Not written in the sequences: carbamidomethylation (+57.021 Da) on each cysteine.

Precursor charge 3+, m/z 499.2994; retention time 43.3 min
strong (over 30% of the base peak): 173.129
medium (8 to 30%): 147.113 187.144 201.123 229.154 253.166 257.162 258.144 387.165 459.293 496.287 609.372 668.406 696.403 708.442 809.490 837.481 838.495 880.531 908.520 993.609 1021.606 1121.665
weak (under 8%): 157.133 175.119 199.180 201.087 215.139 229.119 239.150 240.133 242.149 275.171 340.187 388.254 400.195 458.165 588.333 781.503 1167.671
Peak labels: 147.113 y1, 275.171 y2, 388.254 y3, 459.293 y4, 588.333 y5, 201.123 b2, 696.403 b6, 809.490 b7, 257.162 y2-18, 258.144 y2-17, 173.129 a2, 668.406 a6, 201.087 internal EA, 229.119 internal VE, 242.149 internal LQ, 340.187 internal PEL, 496.287 internal LRPE
Suggested sequence: TVLRPELVEALQK
Confidence: 0.99
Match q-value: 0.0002
Observed mass: 1494.876 Da
Cleavage: one end was not made by the enzyme

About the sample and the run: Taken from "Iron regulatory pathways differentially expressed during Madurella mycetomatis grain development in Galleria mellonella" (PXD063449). Taxonomy: Madurella mycetomatis. The sample: strain: MM55; material: mycelia; treatment: iron limitation; time: 7 days; medium: iron-deplete yeast nitrogen base with glucose and glutamine, pH 6.5; extract: SDS lysate, FASP tryptic digest. Enzyme used for proteolysis: trypsin. The peptide ions were fragmented by HCD; the mass spectrometer was Q Exactive.